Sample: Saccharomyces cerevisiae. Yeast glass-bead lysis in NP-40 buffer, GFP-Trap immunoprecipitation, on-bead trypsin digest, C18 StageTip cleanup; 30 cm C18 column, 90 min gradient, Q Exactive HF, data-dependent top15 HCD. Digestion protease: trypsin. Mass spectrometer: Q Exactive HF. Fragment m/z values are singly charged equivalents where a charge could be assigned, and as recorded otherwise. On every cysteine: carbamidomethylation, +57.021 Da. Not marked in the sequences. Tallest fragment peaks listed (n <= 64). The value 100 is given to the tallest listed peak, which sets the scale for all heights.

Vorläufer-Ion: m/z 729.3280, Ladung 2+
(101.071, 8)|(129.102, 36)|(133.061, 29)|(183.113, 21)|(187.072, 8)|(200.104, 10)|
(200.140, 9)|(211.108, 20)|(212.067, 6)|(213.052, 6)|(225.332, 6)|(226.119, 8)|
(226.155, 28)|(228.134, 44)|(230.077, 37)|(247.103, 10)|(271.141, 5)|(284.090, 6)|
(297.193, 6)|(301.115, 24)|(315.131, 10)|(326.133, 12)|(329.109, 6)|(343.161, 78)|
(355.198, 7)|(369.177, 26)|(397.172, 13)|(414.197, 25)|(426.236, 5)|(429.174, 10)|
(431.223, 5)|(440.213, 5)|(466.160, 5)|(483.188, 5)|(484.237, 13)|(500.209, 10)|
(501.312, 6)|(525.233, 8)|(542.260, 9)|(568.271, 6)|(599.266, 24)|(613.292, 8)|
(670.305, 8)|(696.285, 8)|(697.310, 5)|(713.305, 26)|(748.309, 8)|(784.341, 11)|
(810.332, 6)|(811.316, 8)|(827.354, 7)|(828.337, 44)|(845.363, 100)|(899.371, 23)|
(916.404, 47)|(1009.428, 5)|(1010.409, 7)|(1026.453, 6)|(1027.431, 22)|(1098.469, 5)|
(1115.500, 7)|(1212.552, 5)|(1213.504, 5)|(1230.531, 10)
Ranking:
1) LNDAQAPKEEDNN (secure, 99%)
Molecular formula: C58H92N18O26
Calculated monoisotopic mass: 1456.6430 Da
Precursor error: -1.1 ppm
Protein: Immunoglobulin G-binding protein A (spa, P38507)
Protein positions: 320-332
Taxon: Staphylococcus aureus
Observed mass: 1456.641 Da
Cleavage: one end was not made by the enzyme
Residues the ladder does not order: L1-N2, K8-E9, E10-D11
Labelled peaks:
845.36 y7
343.16 b3
916.40 y8
228.13 b2
828.34 y7-NH3
230.08 y2-NH3
133.06 y1
226.16 internal PK
414.20 b4
599.27 internal PKEED
301.12 internal NDA
899.37 y8-NH3
1027.43 y9-NH3
211.11 b2-NH3
397.17 b4-NH3
484.24 b9²⁺
326.13 b3-NH3
429.17 internal NDAQ
1230.53 y11
315.13 internal DAQ
200.10 internal AQ
247.10 y2
542.26 b5
200.14 a2
613.29 b6
101.07 imm(Q)
525.23 b5-NH3
748.31 y6
187.07 internal DA
1115.50 y10
355.20 internal PKE
827.35 y7-H2O
1026.45 y9-H2O
297.19 internal APK
271.14 internal AQA
426.24 internal APKE
1213.50 y11-NH3
1098.47 y10-NH3